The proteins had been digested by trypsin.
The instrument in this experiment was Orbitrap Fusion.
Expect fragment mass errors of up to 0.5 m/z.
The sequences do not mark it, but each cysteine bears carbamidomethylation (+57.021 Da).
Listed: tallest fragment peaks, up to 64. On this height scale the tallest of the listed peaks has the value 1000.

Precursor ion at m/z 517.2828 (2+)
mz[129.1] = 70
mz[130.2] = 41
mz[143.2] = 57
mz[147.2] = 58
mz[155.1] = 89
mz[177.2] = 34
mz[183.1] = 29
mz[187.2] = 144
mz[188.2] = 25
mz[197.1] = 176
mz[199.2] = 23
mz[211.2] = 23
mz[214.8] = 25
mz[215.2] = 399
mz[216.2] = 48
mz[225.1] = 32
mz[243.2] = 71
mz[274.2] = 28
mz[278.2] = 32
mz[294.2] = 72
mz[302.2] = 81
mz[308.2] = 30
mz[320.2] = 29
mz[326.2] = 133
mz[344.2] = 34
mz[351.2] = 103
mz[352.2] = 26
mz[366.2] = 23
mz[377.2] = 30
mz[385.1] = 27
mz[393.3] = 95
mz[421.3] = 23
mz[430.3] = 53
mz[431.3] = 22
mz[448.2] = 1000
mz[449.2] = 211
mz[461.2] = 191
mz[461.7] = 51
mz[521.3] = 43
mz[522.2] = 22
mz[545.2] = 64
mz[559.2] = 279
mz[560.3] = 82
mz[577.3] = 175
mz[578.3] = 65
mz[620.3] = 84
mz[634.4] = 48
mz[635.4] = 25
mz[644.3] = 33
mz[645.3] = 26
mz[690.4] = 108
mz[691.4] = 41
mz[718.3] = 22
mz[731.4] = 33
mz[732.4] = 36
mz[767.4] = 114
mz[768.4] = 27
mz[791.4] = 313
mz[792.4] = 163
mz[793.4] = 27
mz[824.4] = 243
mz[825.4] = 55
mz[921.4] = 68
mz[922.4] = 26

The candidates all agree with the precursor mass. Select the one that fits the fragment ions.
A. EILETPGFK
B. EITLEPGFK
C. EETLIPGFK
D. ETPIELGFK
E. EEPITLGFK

Option B, EITLEPGFK.

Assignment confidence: secure
Assigned peaks: y4 = 448.2; a2 = 215.2; y7 = 791.4; y5-H2O = 559.2; y4 iso1 = 449.2; y5 = 577.3; y7 iso1 = 792.4; b3-H2O = 326.2; y6 = 690.4; y3 = 351.2; y2 = 294.2; b2 = 243.2; y1-H2O = 129.1; y5 iso1 = 578.3; y1 = 147.2; y6 iso1 = 691.4; b3 = 344.2; b2-H2O = 225.1; y3 iso1 = 352.2